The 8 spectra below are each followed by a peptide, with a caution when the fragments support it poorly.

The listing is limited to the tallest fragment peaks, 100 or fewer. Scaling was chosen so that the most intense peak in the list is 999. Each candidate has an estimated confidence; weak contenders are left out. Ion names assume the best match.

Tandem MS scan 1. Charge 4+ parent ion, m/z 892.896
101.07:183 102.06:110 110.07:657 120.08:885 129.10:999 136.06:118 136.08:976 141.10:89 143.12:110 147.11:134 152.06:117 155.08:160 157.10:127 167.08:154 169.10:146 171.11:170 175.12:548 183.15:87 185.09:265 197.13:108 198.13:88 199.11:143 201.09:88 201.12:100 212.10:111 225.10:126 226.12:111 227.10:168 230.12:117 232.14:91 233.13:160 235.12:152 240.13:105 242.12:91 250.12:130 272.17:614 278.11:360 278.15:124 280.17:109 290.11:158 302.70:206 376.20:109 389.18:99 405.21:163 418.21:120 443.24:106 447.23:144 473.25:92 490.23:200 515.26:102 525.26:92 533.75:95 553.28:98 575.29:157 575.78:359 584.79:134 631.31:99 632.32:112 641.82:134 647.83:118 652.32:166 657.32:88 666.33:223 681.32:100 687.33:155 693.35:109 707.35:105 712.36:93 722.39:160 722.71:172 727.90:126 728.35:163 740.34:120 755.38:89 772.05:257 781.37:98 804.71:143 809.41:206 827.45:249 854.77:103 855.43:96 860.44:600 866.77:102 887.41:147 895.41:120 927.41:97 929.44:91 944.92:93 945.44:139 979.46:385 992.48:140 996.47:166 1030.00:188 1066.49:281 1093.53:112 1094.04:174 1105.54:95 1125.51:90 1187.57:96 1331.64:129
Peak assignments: 175.12 = y1; 272.17 = y2; 652.32 = y5; 781.37 = y6; 979.46 = y8; 490.23 = y8++; 1066.49 = y9; 533.75 = y9++; 418.21 = b4; 515.26 = b5; 198.13 = b2-H2O; 199.11 = b2-NH3; 887.41 = b18-H3PO4++; 212.10 = internal ASA-H2O; 230.12 = internal ASA; 242.12 = internal PGS; 389.18 = internal PYQ; 101.07 = imm Q; 102.06 = imm E; 110.07 = imm H; 136.08 = imm Y
Leading candidate: KSMAPS(ph)M(ox)ASASGMRSPPTPGSPYQSPTEHNEPR as its M+2 isotope
Certainty: 25%
Alternatives: KSMAPS(ph)MASASGM(ox)RSPPTPGSPYQSPTEHNEPR as its M+2 isotope (20%); KSMAPSM(ox)ASASGMRS(ph)PPTPGSPYQSPTEHNEPR as its M+2 isotope (15%); KSMAPSM(ox)AS(ph)ASGMRSPPTPGSPYQSPTEHNEPR as its M+2 isotope (10%)
The site of the modification is ambiguous.

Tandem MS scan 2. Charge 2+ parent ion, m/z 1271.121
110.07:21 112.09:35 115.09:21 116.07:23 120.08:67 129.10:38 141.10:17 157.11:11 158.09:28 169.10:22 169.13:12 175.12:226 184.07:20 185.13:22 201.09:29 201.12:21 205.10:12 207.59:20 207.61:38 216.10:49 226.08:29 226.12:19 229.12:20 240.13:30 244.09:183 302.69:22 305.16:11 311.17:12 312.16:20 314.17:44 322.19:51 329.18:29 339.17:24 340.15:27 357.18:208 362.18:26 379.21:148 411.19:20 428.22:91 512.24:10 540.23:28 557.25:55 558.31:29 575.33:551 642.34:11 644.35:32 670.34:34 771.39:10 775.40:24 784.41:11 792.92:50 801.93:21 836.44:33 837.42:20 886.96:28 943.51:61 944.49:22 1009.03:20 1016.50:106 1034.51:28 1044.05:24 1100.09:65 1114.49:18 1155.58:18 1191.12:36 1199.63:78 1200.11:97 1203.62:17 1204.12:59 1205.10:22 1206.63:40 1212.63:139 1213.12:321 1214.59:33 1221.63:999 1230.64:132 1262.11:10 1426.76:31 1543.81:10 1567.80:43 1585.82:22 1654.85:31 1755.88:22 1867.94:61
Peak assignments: 175.12 = y1; 322.19 = y2; 379.21 = y3; 575.33 = y5; 244.09 = b2; 357.18 = b3; 428.22 = b4; 670.34 = b6; 771.39 = b7; 1426.76 = b13; 157.11 = y1-H2O; 158.09 = y1-NH3; 305.16 = y2-NH3; 362.18 = y3-NH3; 558.31 = y5-NH3; 644.35 = y6-H3PO4; 775.40 = y7-H3PO4; 1016.50 = y10-H3PO4; 792.92 = y15-H3PO4++; 836.44 = y16-H3PO4++; 886.96 = y17-H3PO4++; 943.51 = y18-H3PO4++; 1100.09 = y21-H3PO4++; 226.08 = b2-H2O; 339.17 = b3-H2O; 340.15 = b3-NH3; 411.19 = b4-NH3; 540.23 = b5-NH3; 1867.94 = b18-H3PO4; 216.10 = a2; 329.18 = a3; 1221.63 = prec-H3PO4++; 1262.11 = prec-NH3++; 185.13 = internal LA; 201.09 = internal AE; 205.10 = internal GF; 314.17 = internal ELA; 112.09 = imm R-NH3; 120.08 = imm F
Leading candidate: NELAELTSPTLTRPGSMS(ph)PVGFR as its M+1 isotope
Certainty: 98%
Alternatives: nothing close
Modifications: phosphorylation on S18
Matched intensity: 67%
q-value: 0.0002

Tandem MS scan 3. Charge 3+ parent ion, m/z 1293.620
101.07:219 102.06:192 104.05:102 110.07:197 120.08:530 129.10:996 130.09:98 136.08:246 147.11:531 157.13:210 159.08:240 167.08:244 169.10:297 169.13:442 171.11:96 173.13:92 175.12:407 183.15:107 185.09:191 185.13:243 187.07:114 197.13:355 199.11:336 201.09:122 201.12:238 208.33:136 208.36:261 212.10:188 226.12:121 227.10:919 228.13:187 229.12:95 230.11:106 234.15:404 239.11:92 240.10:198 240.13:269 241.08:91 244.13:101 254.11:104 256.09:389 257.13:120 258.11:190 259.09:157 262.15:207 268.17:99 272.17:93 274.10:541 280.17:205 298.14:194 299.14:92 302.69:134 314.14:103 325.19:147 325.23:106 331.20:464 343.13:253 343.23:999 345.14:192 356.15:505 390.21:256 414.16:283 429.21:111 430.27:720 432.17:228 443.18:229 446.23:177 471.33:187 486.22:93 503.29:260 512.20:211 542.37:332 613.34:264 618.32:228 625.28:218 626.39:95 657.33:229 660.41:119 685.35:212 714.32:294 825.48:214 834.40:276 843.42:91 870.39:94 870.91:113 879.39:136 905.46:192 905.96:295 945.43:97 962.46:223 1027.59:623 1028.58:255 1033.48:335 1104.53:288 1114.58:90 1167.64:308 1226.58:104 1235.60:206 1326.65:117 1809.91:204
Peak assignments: 147.11 = y1; 343.23 = y3; 471.33 = y4; 542.37 = y5; 1027.59 = y10; 159.08 = b2; 274.10 = b3; 345.14 = b4; 432.17 = b5; 129.10 = y1-H2O; 130.09 = y1-NH3; 325.23 = y3-H2O; 825.48 = y8-H2O; 1167.64 = y12-H3PO4; 905.46 = y18-H3PO4++; 256.09 = b3-H2O; 414.16 = b5-H2O; 870.39 = b17-H2O++; 314.14 = internal SPE; 356.15 = internal PEE; 429.21 = internal KGNE; 443.18 = internal PEES; 486.22 = internal PSSVD; 101.07 = imm Q; 102.06 = imm E; 104.05 = imm M; 905.96 = y18-H3PO4++ isotope
Leading candidate: ASDASPEMEQVKGNELAIVPEESSIAS(ph)PSSVDAKPVK as its M+2 isotope
Certainty: 85%
Alternatives: nothing close
Modifications: phosphorylation on S27
Matched intensity: 35%

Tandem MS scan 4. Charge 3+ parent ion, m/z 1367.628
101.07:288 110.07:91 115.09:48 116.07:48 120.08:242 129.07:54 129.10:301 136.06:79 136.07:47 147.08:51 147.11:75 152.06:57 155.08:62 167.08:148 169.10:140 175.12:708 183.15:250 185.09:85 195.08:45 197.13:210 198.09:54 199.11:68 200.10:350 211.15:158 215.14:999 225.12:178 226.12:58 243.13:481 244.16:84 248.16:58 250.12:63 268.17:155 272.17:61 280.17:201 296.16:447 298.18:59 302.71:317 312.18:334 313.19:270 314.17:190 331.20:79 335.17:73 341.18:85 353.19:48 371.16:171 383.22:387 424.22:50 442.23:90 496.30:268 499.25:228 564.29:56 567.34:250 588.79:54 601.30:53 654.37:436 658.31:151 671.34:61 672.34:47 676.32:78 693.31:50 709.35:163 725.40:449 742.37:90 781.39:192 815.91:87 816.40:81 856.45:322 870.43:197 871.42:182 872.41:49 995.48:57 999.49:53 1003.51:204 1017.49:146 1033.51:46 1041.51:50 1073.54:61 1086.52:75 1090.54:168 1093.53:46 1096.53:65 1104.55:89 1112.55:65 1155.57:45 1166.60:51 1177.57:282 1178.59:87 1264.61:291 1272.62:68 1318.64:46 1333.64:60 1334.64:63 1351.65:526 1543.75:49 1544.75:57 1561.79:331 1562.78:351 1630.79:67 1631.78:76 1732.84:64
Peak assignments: 175.12 = y1; 312.18 = y2; 383.22 = y3; 496.30 = y4; 567.34 = y5; 654.37 = y6; 725.40 = y7; 856.45 = y8; 1003.51 = y9; 1090.54 = y10; 1177.57 = y11; 1264.61 = y12; 1351.65 = y13; 676.32 = y13++; 1561.79 = y15; 781.39 = y15++; 243.13 = b2; 314.17 = b3; 442.23 = b4; 1041.51 = b10; 1112.55 = b11; 1073.54 = y10-NH3; 1333.64 = y13-H2O; 1543.75 = y15-H2O; 1544.75 = y15-NH3; 1630.79 = y16-H3PO4; 815.91 = y16-H3PO4++; 225.12 = b2-H2O; 296.16 = b3-H2O; 424.22 = b4-H2O; 215.14 = a2; 1334.64 = prec-H3PO4+++; 167.08 = internal PS-H2O; 183.15 = internal PI-CO; 185.09 = internal PS; 199.11 = internal PT; 200.10 = internal AQ; 211.15 = internal PI; 226.12 = internal QP; 280.17 = internal PIS-H2O; 298.18 = internal PIS; 313.19 = internal IAQ; 371.16 = internal PTGD; 499.25 = internal PTGDK; 101.07 = imm Q; 110.07 = imm H; 120.08 = imm F; 1631.78 = y16-H3PO4 isotope
Leading candidate: EIAQPTGDKTAAQFSVS(ph)PSTFQS(ph)PISSSSFMASALAHR as its M+1 isotope
Certainty: 35%
Alternatives: EIAQPTGDKTAAQFS(ph)VSPSTFQS(ph)PISSSSFMASALAHR as its M+1 isotope (20%); EIAQPTGDKTAAQFS(ph)VS(ph)PSTFQSPISSSSFMASALAHR as its M+1 isotope (10%); EIAQPTGDKTAAQFSVSPS(ph)TFQS(ph)PISSSSFMASALAHR as its M+1 isotope (5%)
The site of the modification is ambiguous.

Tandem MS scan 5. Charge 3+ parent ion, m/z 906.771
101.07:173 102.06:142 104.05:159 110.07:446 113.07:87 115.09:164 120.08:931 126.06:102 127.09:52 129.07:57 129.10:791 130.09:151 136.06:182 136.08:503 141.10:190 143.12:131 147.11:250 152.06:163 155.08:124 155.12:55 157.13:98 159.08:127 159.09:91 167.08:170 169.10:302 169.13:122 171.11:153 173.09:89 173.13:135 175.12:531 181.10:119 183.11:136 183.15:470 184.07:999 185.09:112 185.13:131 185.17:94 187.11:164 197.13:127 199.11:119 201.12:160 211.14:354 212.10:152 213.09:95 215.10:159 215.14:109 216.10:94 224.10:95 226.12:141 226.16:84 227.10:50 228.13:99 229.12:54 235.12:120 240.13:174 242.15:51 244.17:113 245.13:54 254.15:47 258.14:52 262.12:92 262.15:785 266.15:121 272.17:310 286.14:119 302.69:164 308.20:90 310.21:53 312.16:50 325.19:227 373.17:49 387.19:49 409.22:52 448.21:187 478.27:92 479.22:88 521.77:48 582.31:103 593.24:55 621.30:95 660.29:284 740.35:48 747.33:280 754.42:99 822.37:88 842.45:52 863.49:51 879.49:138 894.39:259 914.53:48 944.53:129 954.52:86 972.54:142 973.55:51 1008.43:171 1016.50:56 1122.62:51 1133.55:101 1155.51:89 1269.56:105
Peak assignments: 175.12 = y1; 262.15 = y2; 448.21 = y4; 660.29 = y6; 747.33 = y7; 894.39 = y8; 1008.43 = y9; 1155.51 = y10; 1269.56 = y11; 740.35 = y13++; 159.08 = b2; 479.22 = b8++; 245.13 = y2-NH3; 216.10 = y4-NH3++; 972.54 = b9-H3PO4; 266.15 = internal PAP; 325.19 = internal PLN; 110.07 = imm H; 120.08 = imm F
Leading candidate: AST(ph)LNRPHIPAPLNFNFSPDADSR as its M+1 isotope
Certainty: 80%
Alternatives: AS(ph)TLNRPHIPAPLNFNFSPDADSR as its M+1 isotope (20%)
The site of the modification is ambiguous.

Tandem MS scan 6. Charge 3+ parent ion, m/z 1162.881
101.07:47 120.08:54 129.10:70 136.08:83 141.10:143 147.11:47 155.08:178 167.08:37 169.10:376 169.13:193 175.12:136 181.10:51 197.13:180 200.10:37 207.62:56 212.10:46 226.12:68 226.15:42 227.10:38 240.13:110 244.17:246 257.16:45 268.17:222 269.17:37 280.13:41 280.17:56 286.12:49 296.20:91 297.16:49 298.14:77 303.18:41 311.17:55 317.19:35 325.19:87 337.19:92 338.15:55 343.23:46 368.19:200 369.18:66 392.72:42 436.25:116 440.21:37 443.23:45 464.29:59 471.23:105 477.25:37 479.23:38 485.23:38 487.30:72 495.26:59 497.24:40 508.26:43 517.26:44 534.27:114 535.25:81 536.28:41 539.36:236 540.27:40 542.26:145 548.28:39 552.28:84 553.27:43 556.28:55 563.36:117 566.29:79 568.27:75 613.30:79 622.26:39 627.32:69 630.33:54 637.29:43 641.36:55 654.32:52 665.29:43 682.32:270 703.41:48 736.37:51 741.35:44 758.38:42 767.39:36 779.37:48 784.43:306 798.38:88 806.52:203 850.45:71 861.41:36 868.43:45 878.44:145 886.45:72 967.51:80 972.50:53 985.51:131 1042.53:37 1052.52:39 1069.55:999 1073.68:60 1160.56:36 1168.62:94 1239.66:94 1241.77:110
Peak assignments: 175.12 = y1; 303.18 = y2; 487.30 = y4; 784.43 = y7; 392.72 = y7++; 972.50 = y9; 1069.55 = y10; 1168.62 = y11; 1239.66 = y12; 767.39 = y14++; 471.23 = b5; 1052.52 = y10-NH3; 758.38 = y14-H2O++; 552.28 = b6-H2O; 553.27 = b6-NH3; 443.23 = a5; 200.10 = internal GAA; 240.13 = internal AAP; 268.17 = internal AVP; 280.13 = internal PAE-H2O; 298.14 = internal PAE; 311.17 = internal AAAP; 325.19 = internal AVPG; 369.18 = internal PAEA; 485.23 = internal PTSGAA; 101.07 = imm Q
Leading candidate: NGTTPVPTSGAAAAPN(deam)GTGAGSNT(ph)LAVPGMPAEAIQR as its M+1 isotope
Certainty: 65%
Alternatives: NGTTPVPTSGAAAAPNGTGAGSN(deam)T(ph)LAVPGMPAEAIQR as its M+1 isotope (15%)

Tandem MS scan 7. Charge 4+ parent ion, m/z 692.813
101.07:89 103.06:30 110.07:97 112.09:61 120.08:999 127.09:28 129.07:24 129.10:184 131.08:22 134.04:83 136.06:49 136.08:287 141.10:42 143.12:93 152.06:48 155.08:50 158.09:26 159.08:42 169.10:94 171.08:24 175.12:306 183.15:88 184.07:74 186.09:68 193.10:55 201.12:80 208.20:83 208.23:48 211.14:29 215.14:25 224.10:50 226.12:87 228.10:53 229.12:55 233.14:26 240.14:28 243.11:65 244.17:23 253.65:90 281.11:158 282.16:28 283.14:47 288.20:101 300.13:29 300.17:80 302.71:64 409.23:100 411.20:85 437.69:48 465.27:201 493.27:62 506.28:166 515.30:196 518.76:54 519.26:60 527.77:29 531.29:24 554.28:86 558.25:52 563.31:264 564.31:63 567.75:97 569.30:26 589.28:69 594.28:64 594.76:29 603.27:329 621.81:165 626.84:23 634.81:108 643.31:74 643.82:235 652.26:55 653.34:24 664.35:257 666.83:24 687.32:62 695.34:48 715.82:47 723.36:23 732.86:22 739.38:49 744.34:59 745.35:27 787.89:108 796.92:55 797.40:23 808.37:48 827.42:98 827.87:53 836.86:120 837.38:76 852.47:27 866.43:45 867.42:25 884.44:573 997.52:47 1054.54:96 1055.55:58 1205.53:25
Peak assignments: 175.12 = y1; 409.23 = y3; 506.28 = y4; 253.65 = y4++; 563.31 = y5; 282.16 = y5++; 664.35 = y6; 827.42 = y7; 884.44 = y8; 997.52 = y9; 1054.54 = y10; 527.77 = y10++; 732.86 = y15++; 652.26 = b11++; 158.09 = y1-NH3; 866.43 = y8-H2O; 867.42 = y8-NH3; 518.76 = y10-H2O++; 519.26 = y10-NH3++; 787.89 = y17-H2O++; 567.75 = b10-H3PO4++; 1205.53 = b11-H3PO4; 603.27 = b11-H3PO4++; 687.32 = b13-H3PO4++; 715.82 = b14-H3PO4++; 744.34 = b15-H3PO4++; 808.37 = b16-H3PO4++; 836.86 = b17-H3PO4++; 186.09 = internal AGG; 226.12 = internal GAP; 240.14 = internal APA; 243.11 = internal GQG; 283.14 = internal PAGG; 411.20 = internal PAGGQ; 101.07 = imm Q; 110.07 = imm H; 112.09 = imm R-NH3; 136.08 = imm Y
Leading candidate: RS(ph)RT(ph)PMTGQGAPAGGQGIGYTGPPHR as its M+1 isotope
Certainty: 50%
Alternatives: RSRT(ph)PMT(ph)GQGAPAGGQGIGYTGPPHR as its M+1 isotope (35%); RS(ph)RTPMT(ph)GQGAPAGGQGIGYTGPPHR as its M+1 isotope (15%)
The site of the modification is ambiguous.

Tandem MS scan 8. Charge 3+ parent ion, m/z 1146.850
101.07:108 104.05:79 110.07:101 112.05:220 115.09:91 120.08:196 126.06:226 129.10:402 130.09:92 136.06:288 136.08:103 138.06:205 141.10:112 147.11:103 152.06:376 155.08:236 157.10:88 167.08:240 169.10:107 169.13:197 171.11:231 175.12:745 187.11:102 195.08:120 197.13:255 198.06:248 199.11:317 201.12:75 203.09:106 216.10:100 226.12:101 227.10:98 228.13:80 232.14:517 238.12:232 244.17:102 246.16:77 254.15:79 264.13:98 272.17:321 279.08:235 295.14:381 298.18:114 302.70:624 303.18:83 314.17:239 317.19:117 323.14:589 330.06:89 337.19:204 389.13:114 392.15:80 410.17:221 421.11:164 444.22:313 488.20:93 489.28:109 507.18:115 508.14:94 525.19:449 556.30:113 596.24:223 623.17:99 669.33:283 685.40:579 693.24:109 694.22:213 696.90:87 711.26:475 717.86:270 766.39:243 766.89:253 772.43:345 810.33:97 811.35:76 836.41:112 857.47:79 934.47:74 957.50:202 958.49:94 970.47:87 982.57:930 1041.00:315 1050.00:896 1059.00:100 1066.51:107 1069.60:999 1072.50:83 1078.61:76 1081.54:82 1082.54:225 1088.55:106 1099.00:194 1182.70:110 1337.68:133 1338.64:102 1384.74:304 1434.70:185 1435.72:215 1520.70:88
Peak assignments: 175.12 = y1; 556.30 = y4; 957.50 = y8; 1072.50 = y9; 1337.68 = y12; 669.33 = y12++; 1434.70 = y13; 717.86 = y13++; 766.39 = y14++; 279.08 = b2; 836.41 = y16-H3PO4++; 934.47 = y18-H3PO4++; 101.07 = imm Q; 104.05 = imm M; 110.07 = imm H; 120.08 = imm F; 766.89 = y14++ isotope
Leading candidate: M(ox)MSQSSEASTSSVAAPVAS(ph)PPPPADVSTNPFHR as its M+2 isotope
Certainty: 45%
Alternatives: nothing close

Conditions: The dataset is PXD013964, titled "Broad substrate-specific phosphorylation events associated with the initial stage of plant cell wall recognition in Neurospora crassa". Derived from Neurospora crassa. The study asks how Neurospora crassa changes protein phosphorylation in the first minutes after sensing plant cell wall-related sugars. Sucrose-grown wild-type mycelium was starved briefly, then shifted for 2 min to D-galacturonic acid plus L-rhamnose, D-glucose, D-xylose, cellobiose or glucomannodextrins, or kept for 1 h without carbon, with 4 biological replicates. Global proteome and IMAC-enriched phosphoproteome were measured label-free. The proteins had been digested by trypsin. Source instrument: Q Exactive.